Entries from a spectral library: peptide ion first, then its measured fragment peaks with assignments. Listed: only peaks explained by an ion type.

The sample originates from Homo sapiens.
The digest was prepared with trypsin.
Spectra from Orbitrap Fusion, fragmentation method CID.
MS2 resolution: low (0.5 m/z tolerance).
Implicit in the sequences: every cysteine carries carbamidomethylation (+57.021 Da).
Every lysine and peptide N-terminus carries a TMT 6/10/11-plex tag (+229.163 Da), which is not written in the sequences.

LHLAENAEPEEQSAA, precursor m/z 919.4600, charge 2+
1) 480.33:3 b2+
2) 593.37:4 b3+
3) 664.46:5 b4+
4) 713.18:5 y7-H2O+
5) 731.60:54 y7+ or b11++
6) 793.41:8 b5+
7) 795.87:36 b12++
8) 830.39:33 b13-H2O++
9) 839.37:29 b13++
10) 865.87:60 b14-H2O++
11) 874.88:16 b14++
12) 907.38:6 b6+
13) 910.50:3 parent-H2O++
14) 978.40:13 b7+
15) 1107.23:100 b8+
16) 1108.26:26 b8+ 13C
17) 1333.53:6 b10+
18) 1334.58:1 b10+ 13C
19) 1462.68:10 b11+
20) 1463.74:2 b11+ 13C
Est. probability: 0.99

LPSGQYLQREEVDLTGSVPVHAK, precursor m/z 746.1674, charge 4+
1) 292.82:39 y3++ or b4++
2) 376.28:40 y1+
3) 390.92:52 y5++
4) 447.40:46 y2+
5) 584.32:31 y3+ or b4+
6) 683.26:20 y4+
7) 766.22:37 b11++
8) 780.41:89 y5+
9) 781.48:31 y5+ 13C
10) 873.25:100 b13++
11) 880.79:52 y22+++
12) 929.46:40 b14++
13) 980.10:18 b15++
14) 1008.55:15 b16++
15) 1051.98:60 b17++
16) 1101.91:80 b18++
17) 1199.60:19 y19++ or b20++
Est. probability: 0.99